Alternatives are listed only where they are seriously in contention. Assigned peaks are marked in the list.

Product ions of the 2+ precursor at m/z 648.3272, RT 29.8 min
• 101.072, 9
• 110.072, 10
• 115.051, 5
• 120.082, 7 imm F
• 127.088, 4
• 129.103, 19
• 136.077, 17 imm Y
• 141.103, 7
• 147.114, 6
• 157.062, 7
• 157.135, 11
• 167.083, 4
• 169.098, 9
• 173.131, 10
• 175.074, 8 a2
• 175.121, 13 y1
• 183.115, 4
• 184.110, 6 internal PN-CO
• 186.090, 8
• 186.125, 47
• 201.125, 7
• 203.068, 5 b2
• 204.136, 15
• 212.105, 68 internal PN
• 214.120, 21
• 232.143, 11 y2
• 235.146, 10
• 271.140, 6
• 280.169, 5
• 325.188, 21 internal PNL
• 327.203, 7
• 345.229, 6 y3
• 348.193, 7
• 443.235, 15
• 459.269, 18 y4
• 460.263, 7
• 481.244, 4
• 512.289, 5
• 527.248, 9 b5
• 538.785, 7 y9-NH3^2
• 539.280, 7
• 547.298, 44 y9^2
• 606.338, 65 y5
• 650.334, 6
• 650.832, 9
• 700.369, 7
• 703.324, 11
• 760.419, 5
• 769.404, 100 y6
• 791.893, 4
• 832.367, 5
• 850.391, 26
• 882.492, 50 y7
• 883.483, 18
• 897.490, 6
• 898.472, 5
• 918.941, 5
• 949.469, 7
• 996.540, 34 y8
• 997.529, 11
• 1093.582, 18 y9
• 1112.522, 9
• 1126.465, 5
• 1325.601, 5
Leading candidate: SDPNLYFNLGR
Reliability: 99%
Elemental formula: C58H86N16O18; Theoretical neutral mass: 1294.6306 Da; Error: +7.1 ppm; Matched intensity: 55%; Bonds covered: 9 of 10; Neutral mass: 1294.640 Da; Stretches of unproven order: S1-D2

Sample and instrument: Sample conditions: material: cells; genotype: wild type; treatment: electron donor: ethanol; dose: 20 mM; medium: sulfate basal medium with cobalt and vitamin B12; time: mid-exponential phase. Proteolysis: trypsin. Instrument: Orbitrap Exploris 480; fragmentation: HCD.